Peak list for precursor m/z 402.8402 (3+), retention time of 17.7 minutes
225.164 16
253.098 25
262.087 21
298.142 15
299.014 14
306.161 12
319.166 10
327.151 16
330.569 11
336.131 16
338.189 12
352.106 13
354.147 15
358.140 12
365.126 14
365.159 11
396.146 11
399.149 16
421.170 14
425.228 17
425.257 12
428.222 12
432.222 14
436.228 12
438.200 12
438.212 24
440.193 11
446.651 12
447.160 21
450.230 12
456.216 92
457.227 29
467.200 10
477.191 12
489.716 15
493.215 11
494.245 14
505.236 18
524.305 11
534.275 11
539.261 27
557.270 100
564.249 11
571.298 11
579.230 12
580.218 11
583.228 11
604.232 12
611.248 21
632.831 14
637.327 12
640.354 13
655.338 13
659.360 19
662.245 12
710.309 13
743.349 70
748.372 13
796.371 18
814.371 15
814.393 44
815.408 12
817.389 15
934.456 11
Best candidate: SC(+71.04)MAWTHDGK (prob. 0.99)
Monoisotopic mass: 1205.4958 Da | Precursor error: +2.5 ppm | Matched intensity: 36% | Backbone bonds with an ion: 6 of 9 | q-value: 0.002 | From protein: Prolyl endopeptidase (PREP, P48147) | Position in protein: 174-183 | Measured neutral mass: 1205.499 Da | Order taken from the database: S1-C2, D8-K10
Peak labels: 262.087 [b2], 319.166 [y3], 365.126 [a3], 438.212 [y4-H2O], 456.216 [y4], 539.261 [y5-H2O], 557.270 [y5], 743.349 [y6], 796.371 [y7-H2O], 814.393 [y7]

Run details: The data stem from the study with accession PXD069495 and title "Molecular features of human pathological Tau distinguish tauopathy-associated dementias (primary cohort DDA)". Biological source: Homo sapiens. Experimental condition: material: cerebral cortex; clinical group: Alzheimer disease; extract: sarkosyl-insoluble fraction. enzyme=trypsin. Mass spectrometer used: timsTOF Pro.